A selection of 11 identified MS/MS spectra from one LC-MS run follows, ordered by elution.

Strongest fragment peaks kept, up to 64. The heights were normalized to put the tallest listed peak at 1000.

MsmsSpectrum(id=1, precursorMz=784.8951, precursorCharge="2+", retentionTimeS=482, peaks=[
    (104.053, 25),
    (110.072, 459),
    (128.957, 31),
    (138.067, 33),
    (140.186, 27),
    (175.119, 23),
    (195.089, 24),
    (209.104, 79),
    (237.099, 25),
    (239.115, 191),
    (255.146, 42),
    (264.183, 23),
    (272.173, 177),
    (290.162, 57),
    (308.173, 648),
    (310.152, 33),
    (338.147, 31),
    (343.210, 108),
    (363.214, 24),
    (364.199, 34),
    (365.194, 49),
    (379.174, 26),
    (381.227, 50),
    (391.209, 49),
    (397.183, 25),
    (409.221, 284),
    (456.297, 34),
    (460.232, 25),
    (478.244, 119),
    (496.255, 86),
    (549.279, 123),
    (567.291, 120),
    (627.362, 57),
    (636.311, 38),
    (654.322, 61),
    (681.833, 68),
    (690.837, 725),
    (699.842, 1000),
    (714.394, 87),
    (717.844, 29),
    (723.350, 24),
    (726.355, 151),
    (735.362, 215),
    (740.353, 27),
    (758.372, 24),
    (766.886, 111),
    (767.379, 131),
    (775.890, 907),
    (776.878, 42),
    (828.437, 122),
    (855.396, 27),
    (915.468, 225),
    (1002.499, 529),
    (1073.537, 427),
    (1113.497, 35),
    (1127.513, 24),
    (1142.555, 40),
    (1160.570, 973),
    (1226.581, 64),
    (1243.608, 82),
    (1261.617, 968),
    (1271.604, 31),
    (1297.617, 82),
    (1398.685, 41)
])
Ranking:
#1 VAHTSASSNSGNLAPR: firm
Fragment assignments:
  110.07 immonium H
  175.12 y1+
  209.10 int. AH
  239.12 int. HT
  255.15 y2-NH3+
  272.17 y2+
  290.16 b3-H2O+
  308.17 b3+
  310.15 int. AHT
  343.21 y3+
  381.23 a4+
  391.21 b4-H2O+
  397.18 int. AHTS
  409.22 b4+
  456.30 y4+
  478.24 b5-H2O+
  496.26 b5+
  549.28 b6-H2O+
  567.29 b6+
  627.36 y6+
  636.31 b7-H2O+
  654.32 b7+
  690.84 y14-H2O++
  699.84 y14++
  714.39 y7+
  723.35 b8-H2O+
  726.36 y15-H2O++
  735.36 y15++
  775.89 precursor-H2O++
  828.44 y8+
  855.40 b9+
  915.47 y9+
  1002.50 y10+
  1073.54 y11+
  1113.50 b12+
  1142.56 y12-H2O+
  1160.57 y12+
  1226.58 b13+
  1243.61 y13-H2O+
  1261.62 y13+
  1297.62 b14+
  1398.69 y14+

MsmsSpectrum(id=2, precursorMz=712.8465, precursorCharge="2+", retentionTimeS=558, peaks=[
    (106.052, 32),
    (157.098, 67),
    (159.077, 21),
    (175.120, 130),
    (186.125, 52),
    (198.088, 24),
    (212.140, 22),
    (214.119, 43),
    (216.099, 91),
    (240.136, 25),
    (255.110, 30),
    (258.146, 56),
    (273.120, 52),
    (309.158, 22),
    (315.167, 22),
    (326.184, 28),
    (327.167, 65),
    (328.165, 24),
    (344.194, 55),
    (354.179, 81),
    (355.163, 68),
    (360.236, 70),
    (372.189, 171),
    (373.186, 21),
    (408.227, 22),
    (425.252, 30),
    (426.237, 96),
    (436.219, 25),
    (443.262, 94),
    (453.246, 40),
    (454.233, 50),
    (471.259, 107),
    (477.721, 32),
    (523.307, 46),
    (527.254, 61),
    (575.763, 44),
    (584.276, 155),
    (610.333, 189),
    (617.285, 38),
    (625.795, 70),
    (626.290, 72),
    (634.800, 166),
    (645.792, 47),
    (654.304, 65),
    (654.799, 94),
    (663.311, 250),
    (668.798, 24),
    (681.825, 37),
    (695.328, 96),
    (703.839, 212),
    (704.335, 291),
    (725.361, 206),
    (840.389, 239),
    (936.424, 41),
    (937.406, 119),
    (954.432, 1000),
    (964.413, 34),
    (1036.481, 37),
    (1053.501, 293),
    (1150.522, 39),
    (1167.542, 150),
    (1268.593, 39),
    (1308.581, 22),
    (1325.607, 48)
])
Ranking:
#1 VGTNVNDDSYGKR: firm
Fragment assignments:
  157.10 b2+
  159.08 int. GT
  175.12 y1+
  186.13 int. GK
  198.09 int. TN-H2O
  214.12 int. NV
  216.10 int. TN
  240.14 b3-H2O+
  255.11 int. GTN-H2O
  258.15 b3+
  273.12 int. GTN
  315.17 int. TNV
  328.17 int. NVN
  344.19 a4+
  354.18 b4-H2O+
  355.16 b4-NH3+
  360.24 y3+
  372.19 b4+
  436.22 int. SYGK
  443.26 a5+
  453.25 b5-H2O+
  454.23 b5-NH3+
  471.26 b5+
  477.72 y8++
  523.31 y4+
  527.25 y9++
  575.76 y10-NH3++
  584.28 y10++
  610.33 y5+
  625.80 b12++
  626.29 y11-NH3++
  634.80 y11++
  654.30 y12-H2O++
  654.80 y12-NH3++
  663.31 y12++
  703.84 precursor-H2O++
  704.34 precursor-NH3++
  725.36 y6+
  840.39 y7+
  936.42 y8-H2O+
  937.41 y8-NH3+
  954.43 y8+
  1036.48 y9-NH3+
  1053.50 y9+
  1150.52 y10-NH3+
  1167.54 y10+
  1268.59 y11+
  1308.58 y12-NH3+
  1325.61 y12+

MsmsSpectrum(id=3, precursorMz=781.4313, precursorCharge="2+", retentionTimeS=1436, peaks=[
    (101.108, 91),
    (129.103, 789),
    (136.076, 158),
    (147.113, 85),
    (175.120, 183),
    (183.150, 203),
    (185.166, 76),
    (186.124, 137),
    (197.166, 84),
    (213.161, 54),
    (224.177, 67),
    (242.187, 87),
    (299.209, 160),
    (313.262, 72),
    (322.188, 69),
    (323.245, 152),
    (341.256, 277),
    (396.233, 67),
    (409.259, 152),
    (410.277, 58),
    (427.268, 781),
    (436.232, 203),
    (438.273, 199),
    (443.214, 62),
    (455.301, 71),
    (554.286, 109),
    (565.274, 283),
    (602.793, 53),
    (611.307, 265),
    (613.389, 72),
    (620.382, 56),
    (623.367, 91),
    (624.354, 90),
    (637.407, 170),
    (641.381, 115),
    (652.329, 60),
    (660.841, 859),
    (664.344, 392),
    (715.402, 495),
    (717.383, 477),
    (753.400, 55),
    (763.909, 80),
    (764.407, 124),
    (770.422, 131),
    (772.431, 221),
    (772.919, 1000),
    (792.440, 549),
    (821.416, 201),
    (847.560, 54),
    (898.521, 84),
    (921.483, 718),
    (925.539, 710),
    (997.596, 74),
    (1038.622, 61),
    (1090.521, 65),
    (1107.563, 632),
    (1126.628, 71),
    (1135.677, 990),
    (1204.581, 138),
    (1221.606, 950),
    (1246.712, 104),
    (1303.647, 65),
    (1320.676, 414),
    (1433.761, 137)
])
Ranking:
#1 KLVNWEKVENFR: firm
Fragment assignments:
  101.11 a1+
  175.12 y1+
  185.17 int. LV-CO
  213.16 int. LV
  224.18 b2-H2O+
  242.19 b2+
  313.26 a3+
  322.19 y2+
  323.25 b3-H2O+
  341.26 b3+
  436.23 y3+
  438.27 b4-NH3+
  455.30 b4+
  554.29 y8++
  565.27 y4+
  602.79 y9-NH3++
  611.31 y9++
  613.39 a5+
  623.37 b5-H2O+
  624.35 b5-NH3+
  641.38 b5+
  652.33 y10-NH3++
  660.84 y10++
  664.34 y5+
  717.38 y11++
  753.40 b6-NH3+
  770.42 b6+
  772.43 precursor-H2O++
  772.92 precursor-NH3++
  792.44 y6+
  898.52 b7+
  921.48 y7+
  997.60 b8+
  1107.56 y8+
  1126.63 b9+
  1204.58 y9-NH3+
  1221.61 y9+
  1303.65 y10-NH3+
  1320.68 y10+
  1433.76 y11+
Another precursor seems to contribute: IGKQPIPIPSGVEVK, 2+, precursor 781.47. Ions: y1+ 147.11, b3+ 299.21, b4+ 427.27, b6+ 637.41, y7+ 715.40, y9+ 925.54, y10+ 1038.62, y11+ 1135.68

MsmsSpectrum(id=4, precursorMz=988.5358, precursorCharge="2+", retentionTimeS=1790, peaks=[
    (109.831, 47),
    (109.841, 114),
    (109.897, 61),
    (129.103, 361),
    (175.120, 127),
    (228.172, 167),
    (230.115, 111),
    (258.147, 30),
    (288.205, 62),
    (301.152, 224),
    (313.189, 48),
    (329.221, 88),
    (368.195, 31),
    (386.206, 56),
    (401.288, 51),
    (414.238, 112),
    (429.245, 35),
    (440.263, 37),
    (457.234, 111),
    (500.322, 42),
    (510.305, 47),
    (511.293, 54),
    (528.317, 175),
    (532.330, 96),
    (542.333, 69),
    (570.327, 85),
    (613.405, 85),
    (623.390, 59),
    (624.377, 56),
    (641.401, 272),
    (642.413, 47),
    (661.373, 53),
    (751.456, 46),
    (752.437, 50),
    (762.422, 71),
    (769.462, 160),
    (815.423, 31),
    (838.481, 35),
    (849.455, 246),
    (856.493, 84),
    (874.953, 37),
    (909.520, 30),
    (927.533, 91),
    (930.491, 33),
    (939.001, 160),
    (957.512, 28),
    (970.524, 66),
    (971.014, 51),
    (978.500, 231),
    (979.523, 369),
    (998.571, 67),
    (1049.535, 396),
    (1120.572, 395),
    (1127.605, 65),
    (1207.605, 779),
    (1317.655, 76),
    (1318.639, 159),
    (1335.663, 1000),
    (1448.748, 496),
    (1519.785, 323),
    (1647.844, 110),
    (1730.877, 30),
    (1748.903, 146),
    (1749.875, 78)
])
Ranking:
#1 VKTQAIQSAAESTEMLLR: firm
Fragment assignments:
  175.12 y1+
  228.17 b2+
  230.12 int. TQ
  288.21 y2+
  301.15 int. TQA
  313.19 int. QAI
  329.22 b3+
  401.29 y3+
  414.24 int. TQAI
  429.25 int. KTQA
  500.32 a5+
  510.31 b5-H2O+
  511.29 b5-NH3+
  528.32 b5+
  532.33 y4+
  613.41 a6+
  623.39 b6-H2O+
  624.38 b6-NH3+
  641.40 b6+
  661.37 y5+
  751.46 b7-H2O+
  752.44 b7-NH3+
  762.42 y6+
  769.46 b7+
  815.42 y15-H2O++
  838.48 b8-H2O+
  849.46 y7+
  856.49 b8+
  874.95 y16++
  909.52 b9-H2O+
  927.53 b9+
  930.49 y17-NH3++
  939.00 y17++
  978.50 y8+
  979.52 precursor-H2O++
  998.57 b10+
  1049.54 y9+
  1120.57 y10+
  1127.61 b11+
  1207.61 y11+
  1317.66 y12-H2O+
  1318.64 y12-NH3+
  1335.66 y12+
  1448.75 y13+
  1519.79 y14+
  1647.84 y15+
  1730.88 y16-H2O+
  1748.90 y16+

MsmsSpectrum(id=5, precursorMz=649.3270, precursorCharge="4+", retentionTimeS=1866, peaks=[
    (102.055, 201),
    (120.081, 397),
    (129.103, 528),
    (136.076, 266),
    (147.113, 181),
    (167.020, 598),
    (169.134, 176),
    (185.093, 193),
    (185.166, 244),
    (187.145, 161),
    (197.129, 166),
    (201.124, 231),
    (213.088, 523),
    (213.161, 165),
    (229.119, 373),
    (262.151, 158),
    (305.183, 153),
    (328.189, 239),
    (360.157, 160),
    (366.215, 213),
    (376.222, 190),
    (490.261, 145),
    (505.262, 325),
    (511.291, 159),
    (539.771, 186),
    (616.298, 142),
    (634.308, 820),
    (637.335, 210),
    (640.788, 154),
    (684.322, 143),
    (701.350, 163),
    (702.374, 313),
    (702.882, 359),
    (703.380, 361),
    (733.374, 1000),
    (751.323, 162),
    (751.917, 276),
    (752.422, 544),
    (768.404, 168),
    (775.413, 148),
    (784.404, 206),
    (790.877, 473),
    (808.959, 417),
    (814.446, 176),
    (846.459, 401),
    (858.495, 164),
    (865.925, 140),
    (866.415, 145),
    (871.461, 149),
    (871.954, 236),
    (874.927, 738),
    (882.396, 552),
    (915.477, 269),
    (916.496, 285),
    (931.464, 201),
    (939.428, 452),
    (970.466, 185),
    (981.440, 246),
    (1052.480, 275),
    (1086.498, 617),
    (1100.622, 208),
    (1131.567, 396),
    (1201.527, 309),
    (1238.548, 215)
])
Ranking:
#1 AGWNHNAMVAWKVDPAIVEEAGTK: firm
Fragment assignments:
  102.06 immonium E
  129.10 y1-H2O+
  147.11 y1+
  305.18 y3+
  376.22 y4+
  505.26 y5+
  616.30 y6-H2O+
  634.31 y6+
  733.37 y7+
  751.32 b7+
  790.88 b14++
  846.46 y8+
  865.93 b16-H2O++
  866.42 b16-NH3++
  874.93 b16++
  931.46 b17++
  981.44 b9+
  1052.48 b10+
  1131.57 y21-H2O++
  1238.55 b11+

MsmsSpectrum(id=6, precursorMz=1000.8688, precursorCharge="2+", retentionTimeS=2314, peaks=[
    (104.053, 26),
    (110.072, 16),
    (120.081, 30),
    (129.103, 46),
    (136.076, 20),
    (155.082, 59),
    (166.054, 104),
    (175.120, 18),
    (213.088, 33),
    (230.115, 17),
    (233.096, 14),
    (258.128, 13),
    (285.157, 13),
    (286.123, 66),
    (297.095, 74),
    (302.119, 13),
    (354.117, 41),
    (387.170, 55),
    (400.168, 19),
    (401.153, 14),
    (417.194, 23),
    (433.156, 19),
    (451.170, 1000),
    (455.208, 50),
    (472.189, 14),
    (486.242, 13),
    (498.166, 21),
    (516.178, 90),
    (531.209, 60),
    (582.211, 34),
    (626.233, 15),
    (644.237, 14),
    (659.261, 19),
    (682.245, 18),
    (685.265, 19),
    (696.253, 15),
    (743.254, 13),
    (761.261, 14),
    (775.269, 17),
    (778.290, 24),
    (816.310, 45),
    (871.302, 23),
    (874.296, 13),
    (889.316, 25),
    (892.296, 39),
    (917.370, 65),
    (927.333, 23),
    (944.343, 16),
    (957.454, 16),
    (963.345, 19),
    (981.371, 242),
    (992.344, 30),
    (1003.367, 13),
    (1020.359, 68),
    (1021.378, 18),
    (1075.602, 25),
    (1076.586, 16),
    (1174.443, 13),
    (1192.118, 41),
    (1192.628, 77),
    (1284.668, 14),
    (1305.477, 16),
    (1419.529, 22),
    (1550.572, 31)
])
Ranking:
#1 GAPDMGDMGGMPGMGGMPGMM[+15.9949]: good
#2 GAPDMGDMGGMPGMGGMPGM[+15.9949]M: speculative
The site of the modification is ambiguous.
Fragment assignments (first sequence):
  104.05 immonium M
  155.08 int. PG
  166.05 y1+
  213.09 int. PD
  233.10 y2-CH4SO+
  286.12 int. GMP
  297.10 y2+
  354.12 y3+
  387.17 y4-CH4SO+
  400.17 int. PGMGG
  401.15 int. PDMG
  433.16 y4-H2O+
  451.17 y4+
  472.19 b5+
  516.18 int. PDMGD
  531.21 int. PGMGGM
  582.21 y5+
  626.23 b7-H2O+
  644.24 b7+
  696.25 y7+
  871.30 b10-H2O+
  889.32 b10+
  917.37 y10-CH4SO+
  981.37 y10+
  992.34 precursor-NH3++
  1020.36 b11+
  1174.44 b13+
  1305.48 b14+
  1419.53 b16+
  1550.57 b17+

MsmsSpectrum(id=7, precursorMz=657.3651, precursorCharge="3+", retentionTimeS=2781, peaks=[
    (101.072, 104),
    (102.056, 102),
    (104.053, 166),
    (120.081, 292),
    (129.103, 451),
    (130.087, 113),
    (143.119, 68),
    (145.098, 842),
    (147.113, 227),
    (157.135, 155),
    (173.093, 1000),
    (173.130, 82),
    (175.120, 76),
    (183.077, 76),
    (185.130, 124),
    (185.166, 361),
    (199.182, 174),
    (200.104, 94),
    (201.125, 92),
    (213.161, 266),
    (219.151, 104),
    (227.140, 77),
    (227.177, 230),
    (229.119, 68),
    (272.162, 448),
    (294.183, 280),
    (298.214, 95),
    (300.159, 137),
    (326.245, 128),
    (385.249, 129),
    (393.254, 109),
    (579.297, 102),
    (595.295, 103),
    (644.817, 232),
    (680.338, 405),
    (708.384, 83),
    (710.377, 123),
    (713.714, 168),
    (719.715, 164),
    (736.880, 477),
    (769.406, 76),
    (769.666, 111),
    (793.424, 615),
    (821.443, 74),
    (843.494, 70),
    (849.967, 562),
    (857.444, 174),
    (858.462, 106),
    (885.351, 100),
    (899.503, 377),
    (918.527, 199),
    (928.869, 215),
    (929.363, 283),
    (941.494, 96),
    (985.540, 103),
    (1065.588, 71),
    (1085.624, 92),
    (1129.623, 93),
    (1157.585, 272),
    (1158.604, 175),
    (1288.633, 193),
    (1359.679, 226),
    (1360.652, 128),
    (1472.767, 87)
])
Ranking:
#1 TAVLLLAMGDKFTSEVFK: firm
Fragment assignments:
  102.06 immonium E
  104.05 immonium M
  120.08 immonium F
  129.10 y1-H2O+
  130.09 y1-NH3+
  145.10 a2+
  147.11 y1+
  157.14 int. LA-CO
  173.09 b2+
  185.13 int. LA
  185.17 int. VL-CO
  199.18 int. LL-CO
  201.13 int. EV-CO
  213.16 int. VL
  227.18 int. LL
  229.12 int. EV
  272.16 b3+
  294.18 y2+
  298.21 int. LLA
  326.25 int. VLL
  385.25 b4+
  393.25 y3+
  579.30 y10++
  644.82 y11++
  680.34 y12++
  710.38 y6+
  736.88 y13++
  793.42 y14++
  849.97 y15++
  857.44 y7+
  899.50 y16++
  985.54 b10+
  1157.59 y10+
  1288.63 y11+
  1359.68 y12+
  1472.77 y13+

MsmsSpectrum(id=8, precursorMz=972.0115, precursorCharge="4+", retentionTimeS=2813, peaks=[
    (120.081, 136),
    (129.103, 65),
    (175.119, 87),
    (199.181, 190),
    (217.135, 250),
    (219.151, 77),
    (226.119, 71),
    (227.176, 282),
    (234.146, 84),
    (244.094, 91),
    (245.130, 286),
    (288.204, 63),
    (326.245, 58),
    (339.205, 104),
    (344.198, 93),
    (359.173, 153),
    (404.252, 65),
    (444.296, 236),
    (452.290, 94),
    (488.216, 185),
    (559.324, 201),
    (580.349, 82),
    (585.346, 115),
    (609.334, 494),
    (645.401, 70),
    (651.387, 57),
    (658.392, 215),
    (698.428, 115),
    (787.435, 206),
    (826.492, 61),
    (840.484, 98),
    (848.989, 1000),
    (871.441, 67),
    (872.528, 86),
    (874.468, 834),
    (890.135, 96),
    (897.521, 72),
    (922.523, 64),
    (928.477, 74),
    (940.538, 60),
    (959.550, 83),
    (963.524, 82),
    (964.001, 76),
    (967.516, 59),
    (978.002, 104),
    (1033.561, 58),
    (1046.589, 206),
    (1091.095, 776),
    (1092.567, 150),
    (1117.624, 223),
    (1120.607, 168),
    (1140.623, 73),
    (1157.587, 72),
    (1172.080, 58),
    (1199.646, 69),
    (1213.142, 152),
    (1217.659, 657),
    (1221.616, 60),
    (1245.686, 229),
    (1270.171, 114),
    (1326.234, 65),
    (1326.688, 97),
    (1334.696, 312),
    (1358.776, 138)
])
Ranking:
#1 LLVTEGEEIRKGQILAEWDPFNEPFVSEVDGVIR: firm
Fragment assignments:
  120.08 immonium F
  175.12 y1+
  199.18 a2+
  217.14 int. PF-CO
  227.18 b2+
  244.09 int. NE
  245.13 int. PF
  288.20 y2+
  326.25 b3+
  359.17 int. PFN
  444.30 y4+
  488.22 int. PFNE
  559.32 y5+
  609.33 y11++
  658.39 y6+
  787.44 y7+
  840.48 b15++
  871.44 b8+
  874.47 y8+
  890.14 b23+++
  940.54 b17++
  967.52 precursor-H2O++++
  1033.56 b18++
  1091.10 b19++
  1120.61 y10+
  1140.62 b10+
  1199.65 y11-H2O+
  1213.14 b21++
  1217.66 y11+
  1270.17 b22++
  1334.70 b23++
Another precursor seems to contribute: VFPGALLQASSGAVLQAVSK, 2+, precursor 972.06. Ions: y2+ 234.15, b3+ 344.20, y4+ 404.25, b6+ 585.35, b7+ 698.43, b8+ 826.49, y9+ 872.53, b9+ 897.52, y11+ 1046.59, y12+ 1117.62, y13+ 1245.69, y14+ 1358.78

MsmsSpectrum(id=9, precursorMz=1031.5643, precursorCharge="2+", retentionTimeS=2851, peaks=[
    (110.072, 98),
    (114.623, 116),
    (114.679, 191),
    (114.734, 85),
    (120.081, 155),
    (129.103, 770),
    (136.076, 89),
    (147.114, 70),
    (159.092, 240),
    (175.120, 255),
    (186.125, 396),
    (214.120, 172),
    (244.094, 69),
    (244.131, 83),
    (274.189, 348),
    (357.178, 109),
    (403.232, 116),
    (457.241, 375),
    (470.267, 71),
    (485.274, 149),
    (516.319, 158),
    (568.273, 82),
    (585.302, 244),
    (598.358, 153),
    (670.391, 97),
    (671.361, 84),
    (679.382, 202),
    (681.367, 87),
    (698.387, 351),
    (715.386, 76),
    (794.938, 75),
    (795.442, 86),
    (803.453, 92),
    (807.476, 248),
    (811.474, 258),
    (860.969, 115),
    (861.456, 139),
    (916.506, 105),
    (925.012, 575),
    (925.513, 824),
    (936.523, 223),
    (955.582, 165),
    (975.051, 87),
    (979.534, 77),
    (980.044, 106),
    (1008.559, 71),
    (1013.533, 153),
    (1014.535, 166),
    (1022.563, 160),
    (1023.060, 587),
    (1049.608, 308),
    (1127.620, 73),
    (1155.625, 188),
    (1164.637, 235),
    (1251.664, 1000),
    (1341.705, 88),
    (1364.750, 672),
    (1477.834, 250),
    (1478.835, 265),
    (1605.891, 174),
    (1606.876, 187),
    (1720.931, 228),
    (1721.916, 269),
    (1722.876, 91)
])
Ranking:
#1 NVKDQLISDIEKYLEVR: firm
Fragment assignments:
  136.08 immonium Y
  175.12 y1+
  186.13 a2+
  214.12 b2+
  244.09 int. DQ
  244.13 int. KD
  274.19 y2+
  357.18 int. DQL
  403.23 y3+
  457.24 b4+
  470.27 int. DQLI
  485.27 int. KDQL
  516.32 y4+
  568.27 b5-NH3+
  585.30 b5+
  670.39 a6+
  679.38 y5+
  681.37 b6-NH3+
  698.39 b6+
  794.94 y13-NH3++
  795.44 y13-NH3++ M+1
  803.45 y13++
  807.48 y6+
  811.47 b7+
  860.97 y14++
  916.51 y15-NH3++
  925.01 y15++
  925.51 y15++ M+1
  936.52 y7+
  1013.53 b9+
  1014.54 b9+ M+1
  1022.56 precursor-H2O++
  1023.06 precursor-NH3++
  1049.61 y8+
  1164.64 y9+
  1251.66 y10+
  1364.75 y11+
  1477.83 y12+
  1478.84 y12+ M+1
  1605.89 y13+
  1720.93 y14+

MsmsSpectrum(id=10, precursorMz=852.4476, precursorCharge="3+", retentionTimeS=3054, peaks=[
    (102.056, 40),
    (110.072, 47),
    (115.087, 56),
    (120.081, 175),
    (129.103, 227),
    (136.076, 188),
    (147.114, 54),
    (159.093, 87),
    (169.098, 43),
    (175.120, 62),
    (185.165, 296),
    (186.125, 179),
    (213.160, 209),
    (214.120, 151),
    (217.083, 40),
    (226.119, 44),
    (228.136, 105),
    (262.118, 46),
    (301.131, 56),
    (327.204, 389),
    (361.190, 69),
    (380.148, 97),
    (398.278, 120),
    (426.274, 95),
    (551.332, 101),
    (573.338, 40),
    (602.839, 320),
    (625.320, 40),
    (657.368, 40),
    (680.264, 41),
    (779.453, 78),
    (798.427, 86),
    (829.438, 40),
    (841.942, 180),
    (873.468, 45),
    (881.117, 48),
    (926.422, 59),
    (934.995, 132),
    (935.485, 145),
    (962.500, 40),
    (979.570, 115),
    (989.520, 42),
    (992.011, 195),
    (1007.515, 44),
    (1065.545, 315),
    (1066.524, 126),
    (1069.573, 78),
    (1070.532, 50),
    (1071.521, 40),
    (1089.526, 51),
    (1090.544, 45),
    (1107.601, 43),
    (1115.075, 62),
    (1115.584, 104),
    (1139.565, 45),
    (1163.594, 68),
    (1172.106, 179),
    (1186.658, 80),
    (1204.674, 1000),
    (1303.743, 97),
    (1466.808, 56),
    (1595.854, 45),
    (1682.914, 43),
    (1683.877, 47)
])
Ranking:
#1 VLNVFNWSEYVPQTVLDRFTK: good
Fragment assignments:
  102.06 immonium E
  120.08 immonium F
  129.10 y1-H2O+
  136.08 immonium Y
  147.11 y1+
  159.09 immonium W
  185.17 a2+
  186.13 int. NV-CO
  213.16 b2+
  214.12 int. NV
  217.08 int. SE
  226.12 int. PQ
  228.14 int. LN
  262.12 int. FN
  301.13 int. NW
  327.20 b3+
  361.19 int. NVF
  380.15 int. SEY
  398.28 a4+
  426.27 b4+
  551.33 y4+
  573.34 b5+
  602.84 y10++
  779.45 y6+
  798.43 y13++
  841.94 y14++
  873.47 b7+
  935.00 y15++
  979.57 y8+
  992.01 y16++
  1065.55 y17++
  1071.52 b9-H2O+
  1089.53 b9+
  1107.60 y9+
  1115.08 y18++
  1115.58 y18++ M+1
  1163.59 y19-NH3++
  1172.11 y19++
  1186.66 y10-H2O+
  1204.67 y10+
  1303.74 y11+
  1466.81 y12+
  1595.85 y13+

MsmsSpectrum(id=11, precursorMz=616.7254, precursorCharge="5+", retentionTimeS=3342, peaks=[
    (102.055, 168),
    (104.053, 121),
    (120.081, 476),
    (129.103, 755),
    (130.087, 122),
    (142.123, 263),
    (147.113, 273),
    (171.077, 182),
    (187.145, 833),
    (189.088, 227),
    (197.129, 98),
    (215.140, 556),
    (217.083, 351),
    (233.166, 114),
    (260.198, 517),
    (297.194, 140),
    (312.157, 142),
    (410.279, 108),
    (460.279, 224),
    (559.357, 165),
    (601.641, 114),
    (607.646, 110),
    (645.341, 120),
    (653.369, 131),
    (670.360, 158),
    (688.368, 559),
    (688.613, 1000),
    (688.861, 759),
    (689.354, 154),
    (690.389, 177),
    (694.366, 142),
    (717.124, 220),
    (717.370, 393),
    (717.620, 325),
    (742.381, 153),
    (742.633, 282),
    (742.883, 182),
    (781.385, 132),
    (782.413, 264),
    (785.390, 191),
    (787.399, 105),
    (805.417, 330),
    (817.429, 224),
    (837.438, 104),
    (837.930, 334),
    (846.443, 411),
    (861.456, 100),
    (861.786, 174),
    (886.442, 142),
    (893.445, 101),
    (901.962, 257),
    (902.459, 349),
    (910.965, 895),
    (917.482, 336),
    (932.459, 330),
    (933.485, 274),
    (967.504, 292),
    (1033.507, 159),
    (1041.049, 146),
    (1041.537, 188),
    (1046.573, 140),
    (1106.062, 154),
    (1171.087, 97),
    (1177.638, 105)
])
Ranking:
#1 ITDPAKLMEFIEQEEKMLKDMVAEIK: firm
Fragment assignments:
  102.06 immonium E
  104.05 immonium M
  120.08 immonium F
  129.10 y1-H2O+
  130.09 y1-NH3+
  147.11 y1+
  187.15 a2+
  189.09 int. TD-CO
  197.13 b2-H2O+
  215.14 b2+
  217.08 int. TD
  260.20 y2+
  297.19 int. PAK
  312.16 b3-H2O+
  410.28 int. PAKL
  460.28 y4+
  607.65 y15+++
  645.34 y16+++
  653.37 y11++
  670.36 int. PAKLME
  690.39 y6+
  694.37 y17+++
  782.41 y13++
  787.40 y7-H2O+
  805.42 y7+
  837.44 y14-H2O++
  837.93 y14-NH3++
  846.44 y14++
  861.46 y21+++
  861.79 y21+++ M+1
  901.96 y15-H2O++
  902.46 y15-NH3++
  910.97 y15++
  917.48 y23+++
  967.50 y16++
  1041.05 y17++
  1171.09 y19++
  1177.64 y10+

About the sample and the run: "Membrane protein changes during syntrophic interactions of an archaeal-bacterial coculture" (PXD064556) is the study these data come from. The study covers Nitratidesulfovibrio vulgaris str. Hildenborough and Methanococcus maripaludis S2. Recorded for this sample: material: whole cells; medium: CCMA medium, anaerobic, 37 °C; time: stationary phase. The sample was digested using trypsin. Setup: Orbitrap Exploris 480, HCD.